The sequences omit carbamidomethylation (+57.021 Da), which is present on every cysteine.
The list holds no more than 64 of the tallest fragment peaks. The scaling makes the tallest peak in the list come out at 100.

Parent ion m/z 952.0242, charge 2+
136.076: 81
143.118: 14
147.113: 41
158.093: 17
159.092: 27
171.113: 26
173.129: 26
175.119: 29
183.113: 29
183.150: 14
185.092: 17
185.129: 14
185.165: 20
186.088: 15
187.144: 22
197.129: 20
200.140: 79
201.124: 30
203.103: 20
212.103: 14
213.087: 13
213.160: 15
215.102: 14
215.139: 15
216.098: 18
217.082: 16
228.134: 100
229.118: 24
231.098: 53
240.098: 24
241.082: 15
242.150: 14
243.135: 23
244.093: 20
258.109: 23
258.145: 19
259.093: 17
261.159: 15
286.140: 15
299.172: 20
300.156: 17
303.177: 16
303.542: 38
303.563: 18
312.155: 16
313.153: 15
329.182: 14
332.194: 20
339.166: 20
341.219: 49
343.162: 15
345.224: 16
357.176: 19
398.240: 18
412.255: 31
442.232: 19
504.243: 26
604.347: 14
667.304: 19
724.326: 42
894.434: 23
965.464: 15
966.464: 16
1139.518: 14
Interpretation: NIIAVASGIVAGIGYGDNAK (probable)
Modifications: none
Formula: C84H139N23O27
Precursor error: +6.7 ppm
Explained intensity: 43%
Backbone bonds with an ion: 10 of 19
Taxon: Staphylococcus aureus
Order not shown by the fragments: N1-I2, V5-V10, G12-I13, G16-D17, N18-A19
Explained peaks: 136.076 = imm(Y), 147.113 = y1, 200.140 = a2, 201.124 = y2-NH3, 216.098 = ASG internal, 228.134 = b2, 242.150 = AVA internal, 258.145 = VAS internal, 299.172 = AGIG internal, 329.182 = AVAS internal, 332.194 = y3, 341.219 = b3, 412.255 = b4, 504.243 = y5, 667.304 = y6, 724.326 = y7, 894.434 = y9, 965.464 = y10, 966.464 = y10 M+1

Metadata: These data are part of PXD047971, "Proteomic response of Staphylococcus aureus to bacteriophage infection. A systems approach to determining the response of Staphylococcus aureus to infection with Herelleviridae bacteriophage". Derived from Staphylococcus aureus. The sample: strain: SA191REV (sequence type 239); material: cells; medium: LB. Protein digestion was performed with trypsin. Data acquired on Q Exactive HF.